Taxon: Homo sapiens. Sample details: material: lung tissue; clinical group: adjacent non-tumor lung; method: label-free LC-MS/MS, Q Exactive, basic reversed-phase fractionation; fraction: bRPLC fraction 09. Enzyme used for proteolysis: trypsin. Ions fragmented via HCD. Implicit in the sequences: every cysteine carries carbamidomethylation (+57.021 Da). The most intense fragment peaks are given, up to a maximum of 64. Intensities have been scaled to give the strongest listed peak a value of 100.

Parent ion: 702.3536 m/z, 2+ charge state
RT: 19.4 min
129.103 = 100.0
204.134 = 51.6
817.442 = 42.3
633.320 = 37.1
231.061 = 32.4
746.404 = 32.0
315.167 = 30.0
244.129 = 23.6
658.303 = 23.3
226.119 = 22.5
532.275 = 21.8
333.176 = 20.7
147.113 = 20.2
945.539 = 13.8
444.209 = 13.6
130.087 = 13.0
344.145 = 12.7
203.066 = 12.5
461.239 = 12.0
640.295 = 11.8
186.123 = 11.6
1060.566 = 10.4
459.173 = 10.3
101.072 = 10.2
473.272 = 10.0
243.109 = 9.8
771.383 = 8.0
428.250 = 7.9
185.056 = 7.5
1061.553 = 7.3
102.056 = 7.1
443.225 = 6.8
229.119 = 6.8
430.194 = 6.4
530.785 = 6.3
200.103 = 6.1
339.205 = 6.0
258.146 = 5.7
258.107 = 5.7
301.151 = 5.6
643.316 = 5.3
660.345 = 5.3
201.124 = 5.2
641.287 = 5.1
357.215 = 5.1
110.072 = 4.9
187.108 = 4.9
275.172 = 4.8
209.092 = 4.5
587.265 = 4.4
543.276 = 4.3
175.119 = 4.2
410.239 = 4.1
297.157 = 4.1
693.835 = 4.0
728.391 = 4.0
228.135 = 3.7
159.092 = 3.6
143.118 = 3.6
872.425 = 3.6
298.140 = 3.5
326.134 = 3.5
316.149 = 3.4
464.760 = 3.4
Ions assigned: 147.113 y1 +K | 204.134 y2 +G | 333.176 y3 +E | 461.239 y4 +Q | 532.275 y5 +A | 633.320 y6 +T | 746.404 y7 +I | 817.442 y8 +A | 945.539 y9 +K | 473.272 y9++ | 1060.566 y10 +D | 530.785 y10++ | 231.061 b2 +DD | 344.145 b3 +L | 459.173 b4 +D | 587.265 b5 +K | 658.303 b6 +A | 771.383 b7 +I | 129.103 y1-H2O | 130.087 y1-NH3 | 186.123 y2-H2O | 187.108 y2-NH3 | 315.167 y3-H2O | 443.225 y4-H2O | 444.209 y4-NH3 | 728.391 y7-H2O | 464.760 y9-NH3++ | 326.134 b3-H2O | 640.295 b6-H2O | 203.066 a2 | 316.149 a3 | 693.835 prec-NH3++ | 200.103 internal AQ | 201.124 internal DL-CO | 229.119 internal DL | 244.129 internal DK | 258.107 internal QE | 301.151 internal TAQ | 357.215 internal LDK | 428.250 internal LDKA | 430.194 internal TAQE | 101.072 imm(Q) | 102.056 imm(E)
Candidate: DDLDKAITAQEGK (prob. 0.99)
Formula: C58H98N16O24; Theoretical neutral mass: 1402.6940 Da; Error: -1.0 ppm; Bonds covered: 11 of 12; Protein: Spectrin alpha chain, erythrocytic 1 (SPTA1, P02549); Location: 1437-1449; Protein's organism: Homo sapiens; Order taken from the database: none